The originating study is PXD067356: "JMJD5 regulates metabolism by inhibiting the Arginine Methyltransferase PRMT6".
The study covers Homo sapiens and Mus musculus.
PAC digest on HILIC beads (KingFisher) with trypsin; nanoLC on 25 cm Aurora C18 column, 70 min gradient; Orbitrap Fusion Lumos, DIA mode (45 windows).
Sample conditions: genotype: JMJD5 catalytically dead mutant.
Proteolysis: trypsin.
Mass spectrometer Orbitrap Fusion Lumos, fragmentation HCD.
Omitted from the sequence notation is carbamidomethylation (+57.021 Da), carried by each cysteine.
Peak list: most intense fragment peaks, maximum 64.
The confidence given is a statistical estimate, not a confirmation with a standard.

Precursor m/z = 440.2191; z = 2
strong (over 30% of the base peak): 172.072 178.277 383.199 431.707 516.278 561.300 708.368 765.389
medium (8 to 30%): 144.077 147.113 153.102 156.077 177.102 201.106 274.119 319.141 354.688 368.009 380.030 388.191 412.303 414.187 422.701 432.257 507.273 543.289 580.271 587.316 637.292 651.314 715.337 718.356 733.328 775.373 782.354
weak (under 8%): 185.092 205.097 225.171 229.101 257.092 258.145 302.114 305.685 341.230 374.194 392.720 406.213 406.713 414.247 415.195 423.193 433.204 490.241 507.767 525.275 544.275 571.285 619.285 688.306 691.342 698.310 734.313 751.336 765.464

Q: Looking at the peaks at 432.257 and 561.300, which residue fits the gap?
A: Spacing 129.043 -> glutamate (E), residue mass 129.043.

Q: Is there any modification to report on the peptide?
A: Modifications to report: none.

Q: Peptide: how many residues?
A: Residue count: 7.

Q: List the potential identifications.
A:
- NGFEREK - 99%

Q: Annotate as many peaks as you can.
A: 144.077 = a2+, 147.113 = y1+, 172.072 = b2+, 177.102 = int(GF-CO), 205.097 = int(GF), 258.145 = y2-H2O+, 302.114 = b3-NH3+, 319.141 = b3+, 354.688 = y5++, 374.194 = y6-H2O++, 383.199 = y6++, 414.247 = y3-H2O+, 415.195 = int(ERE), 431.707 = precursor-NH3++, 432.257 = y3+, 490.241 = int(GFER), 543.289 = y4-H2O+, 544.275 = y4-NH3+, 561.300 = y4+, 691.342 = y5-NH3+, 708.368 = y5+, 733.328 = b6+, 765.389 = y6+